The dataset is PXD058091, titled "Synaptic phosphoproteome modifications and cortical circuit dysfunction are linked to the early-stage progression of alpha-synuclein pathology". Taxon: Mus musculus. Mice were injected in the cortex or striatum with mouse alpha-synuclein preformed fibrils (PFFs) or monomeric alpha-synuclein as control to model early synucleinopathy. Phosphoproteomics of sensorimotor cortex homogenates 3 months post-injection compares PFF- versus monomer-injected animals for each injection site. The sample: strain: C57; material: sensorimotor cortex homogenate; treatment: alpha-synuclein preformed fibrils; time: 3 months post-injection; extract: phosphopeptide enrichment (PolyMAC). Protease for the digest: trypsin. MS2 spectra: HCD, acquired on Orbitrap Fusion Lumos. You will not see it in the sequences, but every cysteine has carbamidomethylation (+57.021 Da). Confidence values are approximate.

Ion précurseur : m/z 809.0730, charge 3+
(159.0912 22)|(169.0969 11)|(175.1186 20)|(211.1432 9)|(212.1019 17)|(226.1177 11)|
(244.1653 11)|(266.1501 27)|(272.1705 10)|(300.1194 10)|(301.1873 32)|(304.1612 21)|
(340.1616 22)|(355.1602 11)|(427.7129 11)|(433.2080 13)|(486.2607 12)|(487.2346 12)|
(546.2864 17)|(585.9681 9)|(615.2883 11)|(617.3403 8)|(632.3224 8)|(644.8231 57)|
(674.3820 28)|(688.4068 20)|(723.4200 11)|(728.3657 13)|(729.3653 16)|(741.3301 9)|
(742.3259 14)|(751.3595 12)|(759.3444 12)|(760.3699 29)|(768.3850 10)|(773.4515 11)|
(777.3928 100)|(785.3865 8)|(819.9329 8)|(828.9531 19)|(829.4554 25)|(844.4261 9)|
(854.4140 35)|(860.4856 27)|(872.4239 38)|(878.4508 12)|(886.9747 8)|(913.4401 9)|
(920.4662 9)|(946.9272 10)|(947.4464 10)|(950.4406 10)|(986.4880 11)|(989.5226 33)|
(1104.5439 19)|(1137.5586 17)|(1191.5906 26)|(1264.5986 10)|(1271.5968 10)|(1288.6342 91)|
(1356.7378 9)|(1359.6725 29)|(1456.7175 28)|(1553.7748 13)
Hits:
  IPNQFQGSPPAPSDESVKIEER | high
Calculated mass: 2424.1921 Da
Matched intensity: 66%
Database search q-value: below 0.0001
Taxon: Mus musculus
Precursor neutral mass: 2424.197 Da
Residues whose order the peaks leave open: I1-P2, N3-F5
Peaks accounted for:
(159.0912 22) (?)|(169.0969 11) (internal-PA)|(175.1186 20) (y1)|(211.1432 9) (b2)|(212.1019 17) (internal-PN)|(226.1177 11) (?)|
(244.1653 11) (?)|(266.1501 27) (internal-PPA)|(272.1705 10) (?)|(300.1194 10) (internal-PSD)|(301.1873 32) (?)|(304.1612 21) (y2)|
(340.1616 22) (internal-PNQ)|(355.1602 11) (?)|(427.7129 11) (?)|(433.2080 13) (y3)|(486.2607 12) (y8-H2O++)|(487.2346 12) (?)|
(546.2864 17) (y4)|(585.9681 9) (?)|(615.2883 11) (internal-PNQFQ)|(617.3403 8) (?)|(632.3224 8) (?)|(644.8231 57) (y11++)|
(674.3820 28) (y5)|(688.4068 20) (?)|(723.4200 11) (?)|(728.3657 13) (b6)|(729.3653 16) (?)|(741.3301 9) (?)|
(742.3259 14) (?)|(751.3595 12) (?)|(759.3444 12) (?)|(760.3699 29) (?)|(768.3850 10) (y14-H2O++)|(773.4515 11) (y6)|
(777.3928 100) (y14++)|(785.3865 8) (b7)|(819.9329 8) (?)|(828.9531 19) (?)|(829.4554 25) (?)|(844.4261 9) (a8)|
(854.4140 35) (b8-H2O)|(860.4856 27) (y7)|(872.4239 38) (b8)|(878.4508 12) (?)|(886.9747 8) (?)|(913.4401 9) (y17++)|
(920.4662 9) (?)|(946.9272 10) (?)|(947.4464 10) (?)|(950.4406 10) (?)|(986.4880 11) (?)|(989.5226 33) (y8)|
(1104.5439 19) (y9)|(1137.5586 17) (b11)|(1191.5906 26) (y10)|(1264.5986 10) (?)|(1271.5968 10) (y11-NH3)|(1288.6342 91) (y11)|
(1356.7378 9) (?)|(1359.6725 29) (y12)|(1456.7175 28) (y13)|(1553.7748 13) (y14)